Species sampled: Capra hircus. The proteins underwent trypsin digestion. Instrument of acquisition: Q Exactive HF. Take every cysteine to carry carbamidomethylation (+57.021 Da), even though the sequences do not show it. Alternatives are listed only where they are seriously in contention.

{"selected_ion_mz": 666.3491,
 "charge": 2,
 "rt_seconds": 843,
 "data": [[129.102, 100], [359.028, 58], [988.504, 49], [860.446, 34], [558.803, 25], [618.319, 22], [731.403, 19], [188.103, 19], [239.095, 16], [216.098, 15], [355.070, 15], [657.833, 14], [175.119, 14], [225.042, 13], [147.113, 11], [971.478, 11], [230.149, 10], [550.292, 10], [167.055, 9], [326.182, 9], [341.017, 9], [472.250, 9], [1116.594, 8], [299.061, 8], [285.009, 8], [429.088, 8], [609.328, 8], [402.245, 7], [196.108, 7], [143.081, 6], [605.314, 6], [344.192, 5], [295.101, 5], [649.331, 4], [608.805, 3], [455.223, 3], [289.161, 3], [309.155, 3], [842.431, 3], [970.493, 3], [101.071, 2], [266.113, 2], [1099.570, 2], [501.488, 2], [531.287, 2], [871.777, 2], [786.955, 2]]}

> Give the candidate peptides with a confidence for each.
NTKQEISEINR
Reliability: 99%

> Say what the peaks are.
  101.071 imm(Q)
  175.119 y1
  188.103 a2
  216.098 b2
  230.149 internal TK
  289.161 y2
  326.182 b3-H2O
  344.192 b3
  402.245 y3
  455.223 b4-NH3
  472.250 b4
  531.287 y4
  550.292 y9-NH3++
  558.803 y9++
  609.328 y10++
  618.319 y5
  657.833 prec-NH3++
  731.403 y6
  842.431 y7-H2O
  860.446 y7
  970.493 y8-H2O
  971.478 y8-NH3
  988.504 y8
  1099.570 y9-NH3
  1116.594 y9

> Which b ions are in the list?
b2, b3 and b4.